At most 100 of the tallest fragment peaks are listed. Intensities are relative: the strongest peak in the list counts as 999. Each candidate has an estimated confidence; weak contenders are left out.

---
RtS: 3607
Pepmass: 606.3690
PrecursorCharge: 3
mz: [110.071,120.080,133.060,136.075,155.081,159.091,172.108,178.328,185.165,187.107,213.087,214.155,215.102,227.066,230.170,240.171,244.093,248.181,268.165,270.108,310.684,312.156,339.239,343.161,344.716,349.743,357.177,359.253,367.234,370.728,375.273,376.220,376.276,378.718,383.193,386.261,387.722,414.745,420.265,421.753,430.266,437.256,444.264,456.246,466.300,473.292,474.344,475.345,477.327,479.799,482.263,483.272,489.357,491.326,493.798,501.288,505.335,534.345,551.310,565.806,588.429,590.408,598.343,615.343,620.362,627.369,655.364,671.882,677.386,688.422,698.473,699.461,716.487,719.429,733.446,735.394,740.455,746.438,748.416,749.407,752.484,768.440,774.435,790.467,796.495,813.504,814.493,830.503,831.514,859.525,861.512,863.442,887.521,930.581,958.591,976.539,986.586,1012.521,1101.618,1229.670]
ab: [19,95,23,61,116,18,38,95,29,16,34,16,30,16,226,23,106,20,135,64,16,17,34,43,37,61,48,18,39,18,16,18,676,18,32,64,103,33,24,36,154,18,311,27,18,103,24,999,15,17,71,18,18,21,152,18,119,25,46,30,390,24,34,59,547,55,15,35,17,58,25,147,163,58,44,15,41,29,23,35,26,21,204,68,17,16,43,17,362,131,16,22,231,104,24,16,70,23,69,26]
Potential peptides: {"FK(tmt)DPGLVDQLVK(tmt)": "confident"}
Mods: a TMT 6/10/11-plex tag on K2 and a TMT 6/10/11-plex tag on K12
Molecular formula: C79[13C]8H143N17[15N]2O22
Calculated mass: 1816.0864 Da
Error: -0.7 ppm
Share of listed intensity explained: 79%
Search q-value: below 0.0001
Protein: Serine--tRNA ligase, cytoplasmic (SARS1, P49591)
Residues: 27-38
Protein's organism: Homo sapiens
Order taken from the database: F1-K2, P4-G5
Labelled peaks:
ion	m/z
y2	475.345
y1	376.276
b3	620.362
y3	588.429
y5	831.514
b6²⁺	444.264
b6	887.521
cleaved tag	230.170
b5	774.435
y4	716.487
b7²⁺	493.798
y4-NH3	699.461
int(PGL)	268.165
a6	859.525
b2	505.335
int(PG)	155.081
int(DQ)	244.093
y6	930.581
int(K(tmt)D)	473.292
b5²⁺	387.722
immonium F	120.080
int(PGLVD)	482.263
b7	986.586
b8	1101.618
int(DPG)	270.108
b9²⁺	615.343
int(K(tmt)DPG)	627.369
int(DQL)	357.177
b8²⁺	551.310
y5-NH3	814.493
int(VDQ)	343.161
int(PGLV)	367.234
b10²⁺	671.882
int(DP)	213.087
int(DPGL)	383.193
int(VD)	215.102
a5	746.438
int(LVDQ)	456.246
b9	1229.670
y4-H2O	698.473
a7	958.591
b5-H2O²⁺	378.718
y1-NH3	359.253
b3²⁺	310.684
y5-H2O	813.504
int(VD-CO)	187.107

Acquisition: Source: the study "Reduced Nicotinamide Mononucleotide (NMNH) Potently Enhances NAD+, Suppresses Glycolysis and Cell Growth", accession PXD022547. Species sampled: Homo sapiens. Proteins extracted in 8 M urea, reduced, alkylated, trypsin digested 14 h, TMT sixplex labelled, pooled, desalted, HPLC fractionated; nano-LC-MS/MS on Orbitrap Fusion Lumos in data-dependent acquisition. Experimental condition: material: cultured cells. The digestion used trypsin. For these measurements the instrument was Orbitrap Fusion Lumos and fragmentation was done by HCD.